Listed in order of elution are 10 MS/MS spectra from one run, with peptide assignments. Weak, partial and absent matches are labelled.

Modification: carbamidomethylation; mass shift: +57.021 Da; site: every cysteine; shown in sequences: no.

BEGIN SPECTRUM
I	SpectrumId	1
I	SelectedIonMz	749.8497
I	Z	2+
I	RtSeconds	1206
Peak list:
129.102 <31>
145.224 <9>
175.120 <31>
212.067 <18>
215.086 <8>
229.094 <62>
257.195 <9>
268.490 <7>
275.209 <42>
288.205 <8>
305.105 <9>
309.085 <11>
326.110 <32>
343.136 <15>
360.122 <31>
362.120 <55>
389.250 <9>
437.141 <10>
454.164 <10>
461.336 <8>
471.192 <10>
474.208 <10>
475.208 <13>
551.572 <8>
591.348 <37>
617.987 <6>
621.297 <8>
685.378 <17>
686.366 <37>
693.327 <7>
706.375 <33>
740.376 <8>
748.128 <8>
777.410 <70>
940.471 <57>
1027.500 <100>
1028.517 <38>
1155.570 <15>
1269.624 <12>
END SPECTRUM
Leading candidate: NNNQSYADTTTLR via the M+1 peak (99%)
Calculated mass: 1496.6855 Da
Cleavages seen: 10 of 12
Protein: RNA helicase (PSYICH_LOCUS13022, A0A9P0GH16)
Labelled peaks: 175.120: y1; 212.067: b2-NH3; 229.094: b2; 288.205: y2; 326.110: b3-NH3; 343.136: b3; 389.250: y3; 454.164: b4-NH3; 471.192: b4; 591.348: y5; 706.375: y6; 777.410: y7; 940.471: y8; 1027.500: y9; 1155.570: y10; 1269.624: y11

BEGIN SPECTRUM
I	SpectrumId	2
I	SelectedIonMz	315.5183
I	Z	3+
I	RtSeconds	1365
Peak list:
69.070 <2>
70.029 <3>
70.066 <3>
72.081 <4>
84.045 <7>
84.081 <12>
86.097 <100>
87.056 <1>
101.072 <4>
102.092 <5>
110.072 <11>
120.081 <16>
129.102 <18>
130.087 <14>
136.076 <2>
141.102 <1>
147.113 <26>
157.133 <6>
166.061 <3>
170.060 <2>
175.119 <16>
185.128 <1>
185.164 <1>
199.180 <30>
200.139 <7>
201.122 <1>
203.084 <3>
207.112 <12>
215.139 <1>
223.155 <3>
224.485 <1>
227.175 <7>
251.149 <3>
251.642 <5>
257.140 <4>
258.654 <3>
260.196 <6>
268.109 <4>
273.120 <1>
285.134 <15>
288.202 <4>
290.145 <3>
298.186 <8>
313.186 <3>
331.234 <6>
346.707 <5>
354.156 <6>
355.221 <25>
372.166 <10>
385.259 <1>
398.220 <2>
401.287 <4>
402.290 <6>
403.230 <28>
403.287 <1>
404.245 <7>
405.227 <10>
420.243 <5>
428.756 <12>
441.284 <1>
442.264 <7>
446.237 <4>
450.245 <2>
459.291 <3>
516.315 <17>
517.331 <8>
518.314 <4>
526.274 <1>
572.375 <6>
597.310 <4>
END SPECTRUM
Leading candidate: SFHIQAIK via the M+1 peak (99%)
Calculated mass: 942.5287 Da
Cleavages seen: 7 of 7
Labelled peaks: 84.045: immonium Q-NH3; 84.081: immonium K-NH3; 86.097: immonium L/I; 101.072: immonium Q; 110.072: immonium H; 120.081: immonium F; 129.102: y1-H2O; 130.087: y1-NH3; 147.113: y1; 157.133: internal-AI-CO; 185.128: internal-AI; 207.112: a2; 223.155: internal-HI-CO; 251.149: internal-HI; 257.140: internal-FH-CO; 260.196: y2; 285.134: internal-FH; 313.186: internal-IQA; 331.234: y3; 346.707: y6-NH3++; 354.156: b3-H2O; 355.221: y6++; 372.166: b3; 398.220: internal-FHI; 420.243: y7-NH3++; 428.756: y7++; 441.284: y4-H2O; 442.264: y4-NH3; 450.245: internal-HIQA; 459.291: y4; 526.274: internal-FHIQ; 572.375: y5

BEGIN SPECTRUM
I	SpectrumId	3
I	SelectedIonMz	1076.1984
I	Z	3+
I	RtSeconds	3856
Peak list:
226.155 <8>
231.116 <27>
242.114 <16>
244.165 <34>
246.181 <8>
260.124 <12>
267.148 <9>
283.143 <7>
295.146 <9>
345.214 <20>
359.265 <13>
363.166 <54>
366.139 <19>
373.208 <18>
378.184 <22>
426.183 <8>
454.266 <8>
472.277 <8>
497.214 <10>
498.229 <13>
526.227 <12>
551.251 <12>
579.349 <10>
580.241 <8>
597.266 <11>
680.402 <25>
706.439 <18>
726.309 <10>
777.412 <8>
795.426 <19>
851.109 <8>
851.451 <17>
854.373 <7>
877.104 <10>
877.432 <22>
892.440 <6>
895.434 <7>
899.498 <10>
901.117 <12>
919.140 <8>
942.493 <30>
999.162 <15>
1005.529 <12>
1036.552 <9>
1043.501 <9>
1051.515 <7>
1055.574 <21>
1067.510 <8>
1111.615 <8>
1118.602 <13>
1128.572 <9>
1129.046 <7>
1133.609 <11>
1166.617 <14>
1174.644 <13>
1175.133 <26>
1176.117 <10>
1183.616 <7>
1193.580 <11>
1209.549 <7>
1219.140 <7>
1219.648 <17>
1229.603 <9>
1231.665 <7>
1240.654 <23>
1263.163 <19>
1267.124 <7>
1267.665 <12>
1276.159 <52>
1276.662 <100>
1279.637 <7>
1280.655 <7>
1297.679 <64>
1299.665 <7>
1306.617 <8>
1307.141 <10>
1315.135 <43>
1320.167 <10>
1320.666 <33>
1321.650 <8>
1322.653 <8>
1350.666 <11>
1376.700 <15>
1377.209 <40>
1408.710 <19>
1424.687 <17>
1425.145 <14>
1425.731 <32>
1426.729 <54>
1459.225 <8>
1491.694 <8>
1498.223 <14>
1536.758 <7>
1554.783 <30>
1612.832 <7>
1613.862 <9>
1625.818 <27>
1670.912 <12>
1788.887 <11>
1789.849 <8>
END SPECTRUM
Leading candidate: VMFFAPFEHQQYISGYDKHWELNLPK via the M+2 peak (70%); else VMFFAPFEHQ[Deamidated]QYISGYDKHWELNLPK via the M+1 peak (10%); else VMFFAPFEHQQ[Deamidated]YISGYDKHWELNLPK via the M+1 peak (5%)
Protein: Vitellogenin (PSYICH_LOCUS4159, A0A9P0GA57)
Labelled peaks, assuming the first: 226.155: y2-H2O; 231.116: b2; 244.165: y2; 378.184: b3; 454.266: y4-NH3; 899.498: y7; 1036.552: y8; 1051.515: y17-NH3++; 1128.572: y18++; 1315.135: y21++; 1350.666: y22++

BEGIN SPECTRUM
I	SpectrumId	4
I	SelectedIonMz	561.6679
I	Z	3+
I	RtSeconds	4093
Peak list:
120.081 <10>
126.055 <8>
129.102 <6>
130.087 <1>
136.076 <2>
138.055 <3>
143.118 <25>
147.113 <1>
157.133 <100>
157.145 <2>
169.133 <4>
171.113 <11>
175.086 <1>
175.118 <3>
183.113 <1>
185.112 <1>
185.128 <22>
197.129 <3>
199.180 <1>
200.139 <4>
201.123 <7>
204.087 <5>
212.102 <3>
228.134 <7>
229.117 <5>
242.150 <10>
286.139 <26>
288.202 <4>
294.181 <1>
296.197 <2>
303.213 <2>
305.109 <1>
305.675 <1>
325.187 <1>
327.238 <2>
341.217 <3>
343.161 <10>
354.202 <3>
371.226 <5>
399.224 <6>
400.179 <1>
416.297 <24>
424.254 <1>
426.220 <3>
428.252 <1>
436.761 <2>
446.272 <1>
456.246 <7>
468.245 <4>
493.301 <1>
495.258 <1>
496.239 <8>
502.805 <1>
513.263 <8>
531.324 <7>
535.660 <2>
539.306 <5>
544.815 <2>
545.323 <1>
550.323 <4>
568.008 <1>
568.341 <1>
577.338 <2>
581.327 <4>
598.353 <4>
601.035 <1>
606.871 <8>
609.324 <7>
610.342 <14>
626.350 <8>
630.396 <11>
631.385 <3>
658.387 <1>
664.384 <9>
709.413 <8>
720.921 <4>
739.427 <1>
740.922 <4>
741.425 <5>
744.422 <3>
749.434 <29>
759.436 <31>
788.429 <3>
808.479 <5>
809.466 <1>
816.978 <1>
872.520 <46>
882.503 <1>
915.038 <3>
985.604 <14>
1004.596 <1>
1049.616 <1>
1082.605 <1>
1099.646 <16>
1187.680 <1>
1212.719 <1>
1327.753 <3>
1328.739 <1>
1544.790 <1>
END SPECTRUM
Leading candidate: AIGLDLNIIEVDLRK via the M+1 peak (99%)
Calculated mass: 1680.9774 Da
Cleavages seen: 13 of 14
Protein: Glutathione S-transferase (PSYICH_LOCUS3508, A0A9P0CEJ0)
Labelled peaks: 129.102: y1-H2O; 130.087: y1-NH3; 143.118: internal-IG-CO; 147.113: y1; 157.133: a2; 171.113: internal-IG; 185.128: b2; 200.139: y3-NH3++; 201.123: internal-LD-CO; 228.134: internal-LN; 229.117: internal-LD; 242.150: b3; 286.139: internal-GLD; 303.213: y2; 341.217: internal-LNI; 343.161: internal-DLN; 399.224: internal-IGLD; 416.297: y3; 428.252: y7-NH3++; 436.761: y7++; 456.246: internal-LDLN; 493.301: y8++; 531.324: y4; 550.323: y9++; 598.353: y10-NH3++; 606.871: y10++; 630.396: y5; 664.384: y11++; 720.921: y12++; 740.922: y13-NH3++; 741.425: y6-H2O; 749.434: y13++; 759.436: y6; 872.520: y7; 985.604: y8; 1082.605: y9-NH3; 1099.646: y9; 1212.719: y10; 1327.753: y11

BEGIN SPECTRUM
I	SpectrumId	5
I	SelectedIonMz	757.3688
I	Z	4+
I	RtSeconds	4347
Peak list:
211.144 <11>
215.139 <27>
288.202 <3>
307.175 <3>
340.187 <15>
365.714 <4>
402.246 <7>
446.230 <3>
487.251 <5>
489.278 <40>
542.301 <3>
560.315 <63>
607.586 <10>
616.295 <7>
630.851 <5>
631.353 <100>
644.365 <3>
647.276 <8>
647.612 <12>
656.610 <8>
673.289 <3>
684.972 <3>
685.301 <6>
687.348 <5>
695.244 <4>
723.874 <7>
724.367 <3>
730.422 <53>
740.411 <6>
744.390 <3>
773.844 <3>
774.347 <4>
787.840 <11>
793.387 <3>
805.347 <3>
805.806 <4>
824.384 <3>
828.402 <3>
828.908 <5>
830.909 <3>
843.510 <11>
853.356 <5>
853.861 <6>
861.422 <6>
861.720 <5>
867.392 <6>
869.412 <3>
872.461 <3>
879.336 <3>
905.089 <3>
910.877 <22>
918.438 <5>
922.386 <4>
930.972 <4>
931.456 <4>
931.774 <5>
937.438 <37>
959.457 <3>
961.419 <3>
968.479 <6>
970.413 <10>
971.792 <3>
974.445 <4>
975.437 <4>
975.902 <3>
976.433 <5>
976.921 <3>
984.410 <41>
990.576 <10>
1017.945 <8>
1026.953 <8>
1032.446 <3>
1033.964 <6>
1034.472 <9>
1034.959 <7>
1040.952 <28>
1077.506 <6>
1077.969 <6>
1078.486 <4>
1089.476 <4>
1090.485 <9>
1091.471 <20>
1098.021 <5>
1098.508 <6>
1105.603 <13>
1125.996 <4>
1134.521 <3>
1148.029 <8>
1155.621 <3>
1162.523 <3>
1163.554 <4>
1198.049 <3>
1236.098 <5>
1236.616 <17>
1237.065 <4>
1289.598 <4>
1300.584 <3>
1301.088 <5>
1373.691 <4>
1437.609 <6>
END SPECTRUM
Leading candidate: LTPLEFEKDDDSNFHMDFIVAASNLR via the M+2 peak (99%)
Calculated mass: 3023.4335 Da
Cleavages seen: 20 of 25
Protein: E1 ubiquitin-activating enzyme (PSYICH_LOCUS677, A0A9P0CED6)
Labelled peaks: 211.144: internal-PL; 215.139: b2; 288.202: y2; 307.175: y6-H2O++; 340.187: internal-PLE; 365.714: y7++; 402.246: y3; 487.251: internal-PLEF; 489.278: y4; 542.301: y5-H2O; 560.315: y5; 616.295: internal-PLEFE; 631.353: y6; 687.348: y12++; 730.422: y7; 744.390: internal-PLEFEK; 824.384: y21+++; 843.510: y8; 861.422: y15++; 867.392: y22+++; 905.089: y23+++; 937.438: y24+++; 976.433: y17++; 990.576: y9; 1017.945: b17++; 1033.964: y18++; 1034.472: y18++ 13C; 1091.471: b18++; 1098.021: y19++; 1105.603: y10; 1148.029: b19++; 1162.523: y20++; 1236.616: y11; 1300.584: y22++; 1301.088: y22++ 13C; 1373.691: y12

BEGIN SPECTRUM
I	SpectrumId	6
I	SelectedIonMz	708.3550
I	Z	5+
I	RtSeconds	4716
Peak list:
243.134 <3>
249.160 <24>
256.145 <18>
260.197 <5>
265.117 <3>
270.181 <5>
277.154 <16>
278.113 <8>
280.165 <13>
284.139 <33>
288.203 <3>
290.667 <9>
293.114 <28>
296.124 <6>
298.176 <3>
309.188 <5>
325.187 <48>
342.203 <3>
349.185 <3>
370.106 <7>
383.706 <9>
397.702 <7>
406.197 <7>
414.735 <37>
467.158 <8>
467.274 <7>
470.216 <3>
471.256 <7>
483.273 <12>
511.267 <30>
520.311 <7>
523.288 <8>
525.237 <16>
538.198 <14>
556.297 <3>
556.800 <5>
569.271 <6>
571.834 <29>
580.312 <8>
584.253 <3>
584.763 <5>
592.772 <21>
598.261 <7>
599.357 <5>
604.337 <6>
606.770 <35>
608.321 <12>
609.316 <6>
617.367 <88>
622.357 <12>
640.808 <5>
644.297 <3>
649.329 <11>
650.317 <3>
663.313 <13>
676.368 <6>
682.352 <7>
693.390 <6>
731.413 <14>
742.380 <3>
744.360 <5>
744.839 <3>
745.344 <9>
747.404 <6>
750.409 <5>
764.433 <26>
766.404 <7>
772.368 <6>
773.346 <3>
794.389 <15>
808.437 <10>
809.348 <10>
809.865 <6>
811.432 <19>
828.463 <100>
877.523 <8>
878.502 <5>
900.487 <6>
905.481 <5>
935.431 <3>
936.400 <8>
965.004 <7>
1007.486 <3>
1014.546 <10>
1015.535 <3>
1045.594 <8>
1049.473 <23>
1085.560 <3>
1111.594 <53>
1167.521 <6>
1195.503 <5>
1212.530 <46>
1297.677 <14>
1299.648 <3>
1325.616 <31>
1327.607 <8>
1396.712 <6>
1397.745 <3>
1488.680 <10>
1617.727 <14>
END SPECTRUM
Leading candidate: YIETHQYNYIYEPSLPQVWPWPNPPYIK via the M+2 peak (99%)
Calculated mass: 3534.7289 Da
Cleavages seen: 19 of 27
Protein: Malic enzyme (PSYICH_LOCUS2611, A0A9P0CCI7)
Labelled peaks: 243.134: internal-IE; 249.160: a2; 256.145: internal-WP-CO; 260.197: y2; 265.117: internal-YE-CO; 277.154: b2; 278.113: internal-YN; 280.165: internal-PSL-H2O; 284.139: internal-WP; 293.114: internal-YE; 298.176: internal-PSL; 309.188: y5++; 325.187: internal-PQV; 406.197: b3; 414.735: y7++; 470.216: internal-WPW; 511.267: internal-PQVW; 520.311: y4; 523.288: internal-PSLPQ; 525.237: b8++; 556.297: y9++; 556.800: y9++ 13C; 569.271: internal-PNPPY; 598.261: b9-NH3++; 606.770: b9++; 608.321: internal-PQVWP; 617.367: y5; 622.357: internal-PSLPQV; 644.297: b5; 663.313: b10++; 682.352: internal-PNPPYI; 731.413: y6; 744.839: b11++; 745.344: b11++ 13C; 772.368: b6; 811.432: y13++; 828.463: y7; 935.431: b7; 1014.546: y8; 1015.535: y17-H2O++; 1049.473: b8; 1111.594: y9; 1195.503: b9-NH3; 1212.530: b9; 1297.677: y10; 1325.616: b10; 1488.680: b11; 1617.727: b12

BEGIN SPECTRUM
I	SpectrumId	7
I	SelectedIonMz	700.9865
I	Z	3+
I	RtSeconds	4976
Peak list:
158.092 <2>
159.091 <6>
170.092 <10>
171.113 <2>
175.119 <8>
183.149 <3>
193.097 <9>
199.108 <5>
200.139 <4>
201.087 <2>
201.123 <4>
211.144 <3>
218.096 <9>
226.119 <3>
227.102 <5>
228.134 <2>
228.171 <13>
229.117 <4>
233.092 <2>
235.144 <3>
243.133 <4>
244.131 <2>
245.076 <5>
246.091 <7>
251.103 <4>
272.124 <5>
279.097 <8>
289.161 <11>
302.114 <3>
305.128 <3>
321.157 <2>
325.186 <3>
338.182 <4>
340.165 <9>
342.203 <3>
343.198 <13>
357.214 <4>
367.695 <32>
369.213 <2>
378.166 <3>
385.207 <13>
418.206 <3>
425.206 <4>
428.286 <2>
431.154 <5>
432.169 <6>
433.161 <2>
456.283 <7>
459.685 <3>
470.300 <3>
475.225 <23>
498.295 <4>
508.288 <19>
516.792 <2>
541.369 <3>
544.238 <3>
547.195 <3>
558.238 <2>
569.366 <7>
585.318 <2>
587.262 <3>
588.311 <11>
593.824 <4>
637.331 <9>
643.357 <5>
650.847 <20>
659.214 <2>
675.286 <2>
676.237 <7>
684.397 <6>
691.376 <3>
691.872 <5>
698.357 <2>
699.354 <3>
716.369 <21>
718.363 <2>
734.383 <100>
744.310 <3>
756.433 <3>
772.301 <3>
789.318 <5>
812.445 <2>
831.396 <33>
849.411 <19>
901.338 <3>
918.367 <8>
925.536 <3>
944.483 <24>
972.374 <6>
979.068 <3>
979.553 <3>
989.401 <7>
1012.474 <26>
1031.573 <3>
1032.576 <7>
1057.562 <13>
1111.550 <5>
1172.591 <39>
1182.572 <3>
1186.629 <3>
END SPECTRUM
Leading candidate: NMWDELEAVYDPEGIYR via the M+1 peak (99%)
Calculated mass: 2098.9306 Da
Cleavages seen: 14 of 16
Protein: Uncharacterized protein (PSYICH_LOCUS5190, A0A9P0CS76)
Labelled peaks: 158.092: y1-NH3; 159.091: immonium W; 171.113: internal-AV; 175.119: y1; 199.108: internal-PE-CO; 201.087: internal-EA; 218.096: a2; 227.102: internal-PE; 243.133: internal-EL; 245.076: internal-DE; 246.091: b2; 251.103: internal-YD-CO; 279.097: internal-YD; 302.114: internal-WD; 321.157: y2-NH3; 338.182: y2; 367.695: y6++; 378.166: internal-VYD; 425.206: y7++; 431.154: internal-WDE; 432.169: b3; 508.288: y4; 544.238: internal-WDEL; 547.195: b4; 637.331: y5; 659.214: b5-NH3; 676.237: b5; 716.369: y6-H2O; 734.383: y6; 772.301: b6-NH3; 789.318: b6; 831.396: y7-H2O; 849.411: y7; 901.338: b7-NH3; 918.367: b7; 972.374: b8-NH3; 989.401: b8; 1012.474: y8; 1111.550: y9; 1182.572: y10

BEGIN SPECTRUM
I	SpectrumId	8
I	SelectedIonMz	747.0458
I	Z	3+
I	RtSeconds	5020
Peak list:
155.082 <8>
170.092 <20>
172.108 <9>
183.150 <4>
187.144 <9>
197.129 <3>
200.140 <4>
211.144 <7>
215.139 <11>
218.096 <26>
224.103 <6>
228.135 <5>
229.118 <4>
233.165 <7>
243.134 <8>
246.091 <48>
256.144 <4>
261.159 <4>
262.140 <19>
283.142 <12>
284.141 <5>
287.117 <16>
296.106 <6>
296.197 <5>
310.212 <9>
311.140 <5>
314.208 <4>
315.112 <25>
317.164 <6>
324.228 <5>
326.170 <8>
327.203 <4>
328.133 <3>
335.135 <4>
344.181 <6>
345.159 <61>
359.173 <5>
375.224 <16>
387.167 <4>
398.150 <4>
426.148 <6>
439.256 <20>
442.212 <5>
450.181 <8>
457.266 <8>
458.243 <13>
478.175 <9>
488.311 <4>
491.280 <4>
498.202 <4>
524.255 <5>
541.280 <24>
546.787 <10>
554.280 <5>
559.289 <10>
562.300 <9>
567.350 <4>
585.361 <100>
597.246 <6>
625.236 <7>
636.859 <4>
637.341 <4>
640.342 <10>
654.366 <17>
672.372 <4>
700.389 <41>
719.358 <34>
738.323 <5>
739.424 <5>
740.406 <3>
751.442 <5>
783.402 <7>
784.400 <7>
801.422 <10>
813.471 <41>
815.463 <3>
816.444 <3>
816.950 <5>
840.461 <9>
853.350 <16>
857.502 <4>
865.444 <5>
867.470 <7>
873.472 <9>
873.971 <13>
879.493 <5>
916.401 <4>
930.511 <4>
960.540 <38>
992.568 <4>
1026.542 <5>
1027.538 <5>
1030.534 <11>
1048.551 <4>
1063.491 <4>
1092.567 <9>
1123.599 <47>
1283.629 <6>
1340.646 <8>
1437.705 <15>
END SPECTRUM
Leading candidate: NMVLTIEPGCYFIDPLLDK via the M+1 peak (99%)
Calculated mass: 2237.1112 Da
Cleavages seen: 16 of 18
Protein: Xaa-Pro dipeptidase (PSYICH_LOCUS4536, A0A9P0CH63)
Labelled peaks: 155.082: internal-PG; 183.150: internal-PL-CO; 187.144: internal-LT-CO; 197.129: internal-LT-H2O; 211.144: internal-PL; 215.139: internal-LT; 218.096: a2; 229.118: internal-ID; 233.165: internal-FI-CO; 243.134: internal-IE; 246.091: b2; 261.159: internal-FI; 262.140: y2; 283.142: internal-YF-CO; 296.197: internal-VLT-H2O; 311.140: internal-YF; 314.208: internal-VLT; 315.112: internal-PGC; 317.164: a3; 324.228: internal-PLL; 326.170: internal-IDP; 328.133: b3-NH3; 344.181: internal-TIE; 345.159: b3; 375.224: y3; 439.256: internal-IDPL; 457.266: internal-LTIE; 458.243: b4; 478.175: internal-PGCY; 488.311: y4; 541.280: b5-H2O; 559.289: b5; 562.300: y9++; 567.350: y5-H2O; 585.361: y5; 654.366: b6-H2O; 672.372: b6; 700.389: y6; 719.358: y12++; 738.323: internal-PGCYFI; 783.402: b7-H2O; 784.400: b7-NH3; 801.422: b7; 813.471: y7; 960.540: y8; 1123.599: y9; 1283.629: y10; 1340.646: y11; 1437.705: y12

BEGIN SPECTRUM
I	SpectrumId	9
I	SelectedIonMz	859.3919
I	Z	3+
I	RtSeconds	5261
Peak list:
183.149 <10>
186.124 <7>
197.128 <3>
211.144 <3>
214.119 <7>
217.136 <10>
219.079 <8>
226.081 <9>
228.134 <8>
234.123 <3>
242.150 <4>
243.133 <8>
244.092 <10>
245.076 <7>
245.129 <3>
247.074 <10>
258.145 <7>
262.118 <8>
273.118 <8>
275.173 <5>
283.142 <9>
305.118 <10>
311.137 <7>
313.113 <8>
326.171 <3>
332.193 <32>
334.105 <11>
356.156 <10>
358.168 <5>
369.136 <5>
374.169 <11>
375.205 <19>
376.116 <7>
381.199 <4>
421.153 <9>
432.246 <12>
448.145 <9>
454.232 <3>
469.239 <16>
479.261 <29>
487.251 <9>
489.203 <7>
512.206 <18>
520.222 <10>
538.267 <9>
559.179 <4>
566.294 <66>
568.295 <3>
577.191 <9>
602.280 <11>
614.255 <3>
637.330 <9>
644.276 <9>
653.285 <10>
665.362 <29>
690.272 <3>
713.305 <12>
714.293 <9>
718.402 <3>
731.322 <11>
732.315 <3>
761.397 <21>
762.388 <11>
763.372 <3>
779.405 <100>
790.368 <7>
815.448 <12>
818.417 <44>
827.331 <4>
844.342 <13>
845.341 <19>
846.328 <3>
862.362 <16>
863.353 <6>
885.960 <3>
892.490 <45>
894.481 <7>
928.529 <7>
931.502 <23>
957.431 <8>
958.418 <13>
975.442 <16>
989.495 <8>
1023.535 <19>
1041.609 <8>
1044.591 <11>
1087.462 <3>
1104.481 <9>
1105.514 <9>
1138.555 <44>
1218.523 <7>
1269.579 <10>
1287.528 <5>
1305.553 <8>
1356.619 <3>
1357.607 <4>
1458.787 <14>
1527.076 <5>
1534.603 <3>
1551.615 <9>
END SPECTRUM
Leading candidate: TGNTLDEMIENSMDMINVSFGQK via the M+2 peak (99%)
Calculated mass: 2573.1448 Da
Cleavages seen: 19 of 22
Protein: Transaldolase (PSYICH_LOCUS3816, A0A9P0G939)
Labelled peaks: 186.124: internal-NV-CO; 214.119: internal-NV; 219.079: internal-SM; 226.081: internal-EN-H2O; 228.134: internal-IN; 243.133: internal-IE; 244.092: internal-EN; 245.076: internal-DE; 245.129: a3; 247.074: internal-MD; 258.145: y2-NH3; 273.118: b3; 275.173: y2; 332.193: y3; 334.105: internal-SMD; 356.156: b4-H2O; 374.169: b4; 376.116: internal-DEM; 381.199: y7-H2O++; 469.239: b5-H2O; 479.261: y4; 487.251: b5; 489.203: internal-LDEM; 566.294: y5; 602.280: b6; 665.362: y6; 713.305: b7-H2O; 714.293: b7-NH3; 731.322: b7; 761.397: y7-H2O; 762.388: y7-NH3; 779.405: y7; 844.342: b8-H2O; 845.341: b8-NH3; 862.362: b8; 892.490: y8; 957.431: b9-H2O; 958.418: b9-NH3; 975.442: b9; 1023.535: y9; 1087.462: b10-NH3; 1104.481: b10; 1138.555: y10; 1218.523: b11; 1269.579: y11; 1287.528: b12-H2O; 1305.553: b12; 1356.619: y12; 1534.603: b14-NH3; 1551.615: b14

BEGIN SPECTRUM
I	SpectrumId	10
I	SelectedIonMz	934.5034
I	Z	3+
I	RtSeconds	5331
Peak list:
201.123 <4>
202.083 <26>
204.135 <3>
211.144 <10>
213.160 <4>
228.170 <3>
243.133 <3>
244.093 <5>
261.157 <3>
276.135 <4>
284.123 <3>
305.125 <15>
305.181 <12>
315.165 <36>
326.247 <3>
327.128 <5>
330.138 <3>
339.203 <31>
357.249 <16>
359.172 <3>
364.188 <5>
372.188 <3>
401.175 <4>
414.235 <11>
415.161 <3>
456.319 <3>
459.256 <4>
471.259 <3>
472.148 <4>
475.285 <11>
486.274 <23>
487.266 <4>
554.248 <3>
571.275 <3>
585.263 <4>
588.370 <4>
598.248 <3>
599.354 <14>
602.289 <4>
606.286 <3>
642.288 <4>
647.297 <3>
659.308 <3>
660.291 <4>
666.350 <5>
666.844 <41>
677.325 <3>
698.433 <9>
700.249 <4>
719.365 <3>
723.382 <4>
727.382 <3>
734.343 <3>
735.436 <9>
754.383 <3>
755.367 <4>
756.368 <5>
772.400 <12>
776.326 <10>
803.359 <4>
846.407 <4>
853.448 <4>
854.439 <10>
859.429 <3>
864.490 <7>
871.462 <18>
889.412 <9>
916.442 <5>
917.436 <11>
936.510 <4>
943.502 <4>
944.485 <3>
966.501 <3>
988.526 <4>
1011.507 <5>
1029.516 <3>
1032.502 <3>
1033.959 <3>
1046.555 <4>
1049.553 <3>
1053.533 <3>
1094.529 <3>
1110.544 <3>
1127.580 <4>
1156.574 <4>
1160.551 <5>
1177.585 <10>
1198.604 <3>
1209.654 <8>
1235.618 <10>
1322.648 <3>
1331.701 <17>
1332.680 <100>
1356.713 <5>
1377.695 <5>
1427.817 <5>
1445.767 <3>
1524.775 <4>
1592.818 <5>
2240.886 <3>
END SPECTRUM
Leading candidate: SNLVGMGIVPLQFLPGQ[Deamidated]NAEFLGLTGK (85%); else SNLVGMGIVPLQFLPGQN[Deamidated]AEFLGLTGK (10%)
Calculated mass: 2800.4833 Da
Cleavages seen: 19 of 26
Protein: Cytoplasmic aconitate hydratase (PSYICH_LOCUS13773, A0A9P0DBD9)
Labelled peaks, assuming the first: 201.123: y4-NH3++; 202.083: b2; 204.135: y2; 211.144: internal-PL; 213.160: internal-LV; 244.093: internal-Q[Deamidated]N; 261.157: internal-FL; 276.135: internal-QF; 284.123: internal-PGQ[Deamidated]; 305.181: y3; 315.165: b3; 339.203: internal-PLQ; 359.172: internal-GMGI; 414.235: b4; 459.256: y9-H2O++; 471.259: b5; 475.285: y5; 585.263: b6-NH3; 588.370: y6; 598.248: internal-PGQ[Deamidated]NAE; 599.354: internal-PLQFL; 602.289: b6; 642.288: b7-NH3; 659.308: b7; 666.844: y13++; 723.382: y14++; 735.436: y7; 754.383: b8-H2O; 755.367: b8-NH3; 772.400: b8; 853.448: b9-H2O; 854.439: b9-NH3; 864.490: y8; 871.462: b9; 1049.553: y10; 1209.654: b12; 1235.618: y12; 1332.680: y13; 1356.713: b13; 1445.767: y14; 1592.818: y15

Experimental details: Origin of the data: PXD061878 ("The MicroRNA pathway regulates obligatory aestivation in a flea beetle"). The sample under study is from Psylliodes chrysocephalus. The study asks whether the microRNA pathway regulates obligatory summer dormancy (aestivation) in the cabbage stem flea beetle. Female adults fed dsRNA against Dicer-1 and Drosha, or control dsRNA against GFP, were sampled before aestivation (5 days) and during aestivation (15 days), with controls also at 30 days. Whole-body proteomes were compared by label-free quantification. Peptides were generated by digestion with trypsin. Instrument = Q Exactive; fragmentation = HCD.